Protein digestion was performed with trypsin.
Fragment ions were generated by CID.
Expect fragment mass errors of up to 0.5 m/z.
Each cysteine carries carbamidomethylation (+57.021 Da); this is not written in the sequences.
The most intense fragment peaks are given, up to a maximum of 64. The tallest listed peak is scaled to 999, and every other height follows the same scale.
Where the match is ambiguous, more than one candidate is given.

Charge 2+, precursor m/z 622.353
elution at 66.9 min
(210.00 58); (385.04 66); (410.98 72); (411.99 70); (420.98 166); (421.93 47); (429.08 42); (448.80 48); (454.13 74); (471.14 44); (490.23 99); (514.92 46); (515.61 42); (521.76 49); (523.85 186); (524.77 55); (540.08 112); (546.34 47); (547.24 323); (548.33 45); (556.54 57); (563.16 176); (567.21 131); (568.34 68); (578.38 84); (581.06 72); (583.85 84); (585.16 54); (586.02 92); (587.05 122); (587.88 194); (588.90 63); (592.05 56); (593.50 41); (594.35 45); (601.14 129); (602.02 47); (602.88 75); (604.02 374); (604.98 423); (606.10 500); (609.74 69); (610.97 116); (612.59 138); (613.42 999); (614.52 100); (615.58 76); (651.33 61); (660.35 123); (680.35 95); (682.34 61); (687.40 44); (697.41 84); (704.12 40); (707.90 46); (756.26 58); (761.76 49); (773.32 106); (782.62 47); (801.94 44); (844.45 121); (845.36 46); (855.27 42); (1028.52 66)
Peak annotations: 490.23 y_4; 547.24 y_5; 660.35 y_6; 773.32 y_7; 844.45 y_8; 1028.52 y_10; 514.92 y_10 2+; 471.14 b_5; 697.41 b_7; 454.13 b_5-NH3; 567.21 b_6-NH3; 680.35 b_7-NH3; 613.42 parent-H2O 2+; 548.33 y_5 13C; 845.36 y_8 13C
Assignment: QSALALLGDISR
Estimated confidence: 99%
Modifications: none
Formula: C53H94N16O18
Monoisotopic mass: 1242.6932 Da
Explained intensity: 33%
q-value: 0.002